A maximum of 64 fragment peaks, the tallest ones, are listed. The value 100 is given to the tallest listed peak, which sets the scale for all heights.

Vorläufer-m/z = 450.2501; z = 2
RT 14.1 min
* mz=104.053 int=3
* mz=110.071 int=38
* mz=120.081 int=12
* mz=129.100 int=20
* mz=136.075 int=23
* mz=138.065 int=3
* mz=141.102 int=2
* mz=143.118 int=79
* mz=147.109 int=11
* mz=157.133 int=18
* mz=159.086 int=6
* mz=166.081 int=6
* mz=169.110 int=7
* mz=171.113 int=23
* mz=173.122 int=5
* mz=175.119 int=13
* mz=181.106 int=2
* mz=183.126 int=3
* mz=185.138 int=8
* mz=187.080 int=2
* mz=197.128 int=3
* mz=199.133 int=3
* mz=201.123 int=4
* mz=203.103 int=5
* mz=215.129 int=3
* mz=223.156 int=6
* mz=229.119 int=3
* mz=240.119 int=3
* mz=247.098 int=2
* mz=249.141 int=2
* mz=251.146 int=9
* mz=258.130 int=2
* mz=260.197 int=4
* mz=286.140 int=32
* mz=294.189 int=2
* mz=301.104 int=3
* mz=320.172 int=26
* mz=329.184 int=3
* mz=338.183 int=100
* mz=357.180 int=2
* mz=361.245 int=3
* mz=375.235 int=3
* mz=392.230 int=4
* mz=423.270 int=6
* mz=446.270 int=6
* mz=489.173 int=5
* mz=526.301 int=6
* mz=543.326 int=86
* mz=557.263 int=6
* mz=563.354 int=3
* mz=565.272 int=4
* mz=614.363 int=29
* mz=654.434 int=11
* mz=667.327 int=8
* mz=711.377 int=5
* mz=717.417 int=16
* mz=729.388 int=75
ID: GIDAPALSR
Conf.: almost certain
Molecular formula: C38H66N12O13 | Monoisotopic mass: 898.4872 Da | Explained intensity: 48% | Backbone bonds with an ion: 6 of 8 | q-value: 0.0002 | Precursor neutral mass: 898.486 Da
Ions assigned:
  175.12 y1
  375.24 y3
  446.27 y4
  543.33 y5
  614.36 y6
  729.39 y7
  171.11 b2
  286.14 b3
  357.18 b4
  215.13 y4-NH3++
  526.30 y5-NH3
  711.38 y7-H2O
  143.12 a2
  329.18 a4
  201.12 LS internal
  229.12 ID internal

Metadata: Enzyme: trypsin.